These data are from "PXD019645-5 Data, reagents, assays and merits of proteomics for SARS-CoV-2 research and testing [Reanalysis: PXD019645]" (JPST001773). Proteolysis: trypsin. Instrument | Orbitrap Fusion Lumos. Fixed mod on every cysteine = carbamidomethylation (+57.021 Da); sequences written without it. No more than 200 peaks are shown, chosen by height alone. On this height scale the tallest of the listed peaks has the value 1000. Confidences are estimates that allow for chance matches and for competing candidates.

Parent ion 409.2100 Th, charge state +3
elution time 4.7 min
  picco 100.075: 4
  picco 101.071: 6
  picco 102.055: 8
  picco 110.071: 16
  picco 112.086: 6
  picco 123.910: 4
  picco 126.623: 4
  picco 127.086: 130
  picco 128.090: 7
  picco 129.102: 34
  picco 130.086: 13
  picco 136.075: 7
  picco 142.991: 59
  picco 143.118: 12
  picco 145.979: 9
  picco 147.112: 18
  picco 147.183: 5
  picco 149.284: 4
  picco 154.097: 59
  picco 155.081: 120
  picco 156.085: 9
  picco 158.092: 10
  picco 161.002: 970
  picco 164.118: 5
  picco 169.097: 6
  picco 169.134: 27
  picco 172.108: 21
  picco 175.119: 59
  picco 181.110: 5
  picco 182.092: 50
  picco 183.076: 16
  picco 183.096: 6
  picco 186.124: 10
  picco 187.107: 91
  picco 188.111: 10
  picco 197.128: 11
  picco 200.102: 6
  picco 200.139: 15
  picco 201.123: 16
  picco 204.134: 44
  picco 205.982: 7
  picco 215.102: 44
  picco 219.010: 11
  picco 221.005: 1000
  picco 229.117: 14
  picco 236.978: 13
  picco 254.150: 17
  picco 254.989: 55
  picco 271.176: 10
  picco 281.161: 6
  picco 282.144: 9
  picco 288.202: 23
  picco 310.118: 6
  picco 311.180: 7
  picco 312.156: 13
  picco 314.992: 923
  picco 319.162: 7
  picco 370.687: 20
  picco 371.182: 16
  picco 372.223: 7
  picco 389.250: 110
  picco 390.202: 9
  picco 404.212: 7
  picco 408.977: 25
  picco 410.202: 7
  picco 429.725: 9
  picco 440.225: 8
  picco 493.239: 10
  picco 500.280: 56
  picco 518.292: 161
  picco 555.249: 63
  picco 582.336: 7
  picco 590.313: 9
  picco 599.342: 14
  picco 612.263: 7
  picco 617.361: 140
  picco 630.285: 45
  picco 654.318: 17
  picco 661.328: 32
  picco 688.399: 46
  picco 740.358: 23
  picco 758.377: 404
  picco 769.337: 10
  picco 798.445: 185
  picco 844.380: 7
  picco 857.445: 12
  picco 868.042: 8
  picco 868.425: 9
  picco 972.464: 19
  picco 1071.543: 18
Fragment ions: y1 +K = 147.112, y2 +G = 204.134, y3 +D = 319.162, y6 +GRE = 661.328, y7 +P = 758.377, y8 +V = 857.445, y9 +D = 972.464, y10 +V = 1071.543, y11^3+ +P = 390.202, b2 +GP = 155.081, b3 +V = 254.150, y1-H2O = 129.102, y1-NH3 = 130.086, y2-H2O = 186.124, y2-NH3 = 187.107, y7-H2O^2+ = 370.687, y7-NH3^2+ = 371.182, a2 = 127.086, imm. E = 102.055, imm. R-NH3 = 112.086, a2 iso1 = 128.090, b2 iso1 = 156.085, y2-NH3 iso1 = 188.111
Match: GPVDVPGREDGK
How sure: secure
Other candidates: nothing close
Formula: C51H84N16O19; Precursor mass error: -1.4 ppm; Explained intensity: 19%; Bonds covered: 9 of 11; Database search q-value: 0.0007; Measured neutral mass: 1224.608 Da; Residues whose order the peaks leave open: G7-E9